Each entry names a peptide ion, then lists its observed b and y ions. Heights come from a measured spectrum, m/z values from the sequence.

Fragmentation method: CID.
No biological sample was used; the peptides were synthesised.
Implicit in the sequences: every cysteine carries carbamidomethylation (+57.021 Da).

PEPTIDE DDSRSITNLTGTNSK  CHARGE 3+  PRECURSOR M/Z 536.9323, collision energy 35
231.061,2 = b2
234.145,2 = y2
304.156,8 = y6++
337.659,3 = b6++
348.188,3 = y3
360.698,6 = y7++
388.183,8 = b7++
417.719,8 = y8++
445.204,13 = b8++
449.235,11 = y4
468.243,10 = y9++
474.194,2 = b4
501.746,66 = b9++
506.257,85 = y5
524.785,67 = y10++
552.270,32 = b10++
561.226,1 = b5
580.781,3 = b11++
607.305,100 = y6
631.305,2 = b12++
646.352,2 = y12++
674.310,12 = b6
688.326,2 = b13++
689.868,15 = y13++
720.389,10 = y7
731.842,3 = b14++
747.381,1 = y14++
775.358,11 = b7
834.432,5 = y8
889.401,14 = b8
935.479,2 = y9
1002.485,5 = b9

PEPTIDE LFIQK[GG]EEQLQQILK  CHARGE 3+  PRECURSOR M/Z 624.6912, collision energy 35
187.144,1 = y3++
260.197,7 = y2
261.160,30 = b2
315.203,4 = y5++
371.745,6 = y6++
372.724,4 = b5++
373.281,8 = y3
374.244,18 = b3
435.774,7 = y7++
437.245,3 = b6++
500.295,13 = y8++
501.340,24 = y4
502.302,36 = b4
564.817,9 = y9++
565.796,20 = b8++
629.398,10 = y5
685.886,21 = y10++
686.367,28 = b10++
742.482,30 = y6
744.440,11 = b5
750.396,52 = b11++
806.457,100 = y12++
806.938,98 = b12++
863.480,26 = b13++
870.541,17 = y7
873.483,21 = b6
879.991,17 = y13++
999.583,4 = y8
1002.525,7 = b7
1130.584,2 = b8
1243.668,1 = b9

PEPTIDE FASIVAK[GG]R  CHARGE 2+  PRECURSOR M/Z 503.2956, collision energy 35
175.119,8 = y1
219.113,19 = b2
294.185,5 = y4++
306.145,13 = b3
350.727,1 = y5++
394.243,32 = y6++
416.240,4 = b7++
417.257,24 = y2
419.229,10 = b4
429.761,18 = y7++
488.294,100 = y3
518.297,9 = b5
587.362,85 = y4
589.334,8 = b6
700.446,17 = y5
787.478,45 = y6
831.472,8 = b7
858.516,10 = y7

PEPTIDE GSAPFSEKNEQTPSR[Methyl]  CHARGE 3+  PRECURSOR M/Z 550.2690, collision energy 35
373.219,19 = y3
474.267,16 = y4
487.257,5 = y8++
524.241,11 = b10++
588.270,11 = b11++
595.294,16 = y10++
602.326,8 = y5
638.794,8 = b12++
668.828,8 = y11++
717.355,100 = y12++
752.873,8 = y13++

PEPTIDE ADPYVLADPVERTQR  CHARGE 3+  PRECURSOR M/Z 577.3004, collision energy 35
443.249,44 = y7++
500.762,33 = y8++
536.281,44 = y9++
546.256,44 = b5
592.823,89 = y10++
642.357,56 = y11++
659.340,22 = b6
723.889,11 = y12++
730.377,11 = b7
772.415,100 = y13++

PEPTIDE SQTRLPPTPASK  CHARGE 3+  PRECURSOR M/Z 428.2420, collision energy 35
201.621,8 = y4++
216.098,28 = b2
237.127,6 = b4++
293.669,31 = b5++
342.195,100 = b6++
349.198,94 = y7++
390.722,8 = b7++
402.235,28 = y4
405.740,3 = y8++
441.246,17 = b8++
473.247,6 = b4
483.790,6 = y9++
503.282,8 = y5
525.291,69 = b10++
534.314,81 = y10++
568.807,8 = b11++
586.331,64 = b5
600.335,58 = y6
697.388,17 = y7

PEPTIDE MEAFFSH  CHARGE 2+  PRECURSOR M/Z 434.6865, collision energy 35
156.077,2 = y1
243.109,5 = y2
261.090,50 = b2
332.127,14 = b3
369.166,4 = y6++
390.177,10 = y3
479.196,4 = b4
537.246,18 = y4
608.283,100 = y5
626.264,1 = b5
737.325,19 = y6

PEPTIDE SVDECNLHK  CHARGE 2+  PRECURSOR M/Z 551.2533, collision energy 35
187.108,10 = b2
284.172,9 = y2
302.135,9 = b3
336.168,2 = y5++
397.256,3 = y3
400.690,9 = y6++
431.177,5 = b4
458.203,100 = y7++
507.737,8 = y8++
511.299,6 = y4
591.208,1 = b5
671.329,23 = y5
800.372,24 = y6
818.335,5 = b7
915.399,86 = y7
955.394,24 = b8

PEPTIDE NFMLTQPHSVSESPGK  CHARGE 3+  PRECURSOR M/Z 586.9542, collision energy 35
262.119,8 = b2
393.159,8 = b3
506.243,4 = b4
512.757,10 = y10++
576.786,4 = y11++
627.310,25 = y12++
683.852,38 = y13++
735.349,2 = b6
749.372,100 = y14++
1024.506,1 = y10

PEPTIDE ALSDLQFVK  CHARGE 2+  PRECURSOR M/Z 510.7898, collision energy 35
147.113,1 = y1
185.128,16 = b2
246.181,3 = y2
272.160,3 = b3
387.187,4 = b4
393.250,8 = y3
418.729,5 = y7++
475.271,4 = y8++
500.271,5 = b5
521.308,8 = y4
628.330,5 = b6
634.392,5 = y5
749.419,8 = y6
775.398,3 = b7
836.451,100 = y7
874.467,16 = b8

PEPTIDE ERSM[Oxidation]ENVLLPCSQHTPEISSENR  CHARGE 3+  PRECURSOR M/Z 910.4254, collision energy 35
286.151,1 = b2
289.162,5 = y2
353.180,1 = y6++
373.183,3 = b3
417.701,2 = y7++
466.228,3 = y8++
488.232,4 = b8++
505.237,3 = y4
520.218,3 = b4
544.774,4 = b9++
585.281,4 = y10++
592.269,14 = y5
593.300,2 = b10++
649.261,6 = b5
673.316,2 = b11++
692.826,6 = y12++
705.353,11 = y6
716.832,3 = b12++
763.304,8 = b6
772.842,6 = y13++
780.861,7 = b13++
821.368,88 = y14++
834.395,9 = y7
849.390,15 = b14++
862.372,11 = b7
877.910,52 = y15++
899.914,21 = b15++
931.448,100 = y8
934.452,2 = y16++
948.441,2 = b16++
975.456,22 = b8
983.986,4 = y17++
1012.962,1 = b17++
1032.496,38 = y9
1041.008,4 = y18++
1069.504,6 = b18++
1088.541,72 = b9
1113.020,1 = b19++
1156.536,2 = b20++
1169.555,21 = y10
1185.593,1 = b10
1221.057,11 = b21++
1222.563,6 = y21++
1278.079,4 = b22++
1297.613,3 = y11
1345.624,2 = b11
1384.645,5 = y12
1544.676,3 = y13
1560.714,13 = b13
1641.729,18 = y14
1754.813,1 = y15

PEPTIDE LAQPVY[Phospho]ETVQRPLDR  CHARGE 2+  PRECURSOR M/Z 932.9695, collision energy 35
500.283,11 = y4
557.304,3 = y9++
656.384,2 = y5
678.819,2 = y10++
728.353,6 = y11++
752.338,3 = b6
776.880,57 = y12++
784.442,3 = y6
840.909,10 = y13++
845.914,2 = b14++
876.427,7 = y14++
881.380,4 = b7
883.511,100 = y7
982.428,2 = b8
984.559,3 = y8
1081.497,2 = b9
1113.601,3 = y9
1209.555,1 = b10
1356.631,4 = y10
1365.656,11 = b11
1552.752,10 = y12
1575.793,2 = b13
1690.820,17 = b14

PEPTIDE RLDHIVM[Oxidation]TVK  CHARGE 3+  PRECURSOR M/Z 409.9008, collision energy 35
147.113,8 = y1
246.181,2 = y2
247.636,17 = y4++
261.643,37 = b4++
297.170,3 = y5++
318.185,33 = b5++
347.229,3 = y3
353.712,37 = y6++
367.719,13 = b6++
385.219,25 = b3
422.241,13 = y7++
441.237,15 = b7++
491.761,10 = b8++
494.264,23 = y4
522.278,100 = b4
541.295,5 = b9++
593.333,80 = y5
635.362,7 = b5
706.417,17 = y6
734.431,3 = b6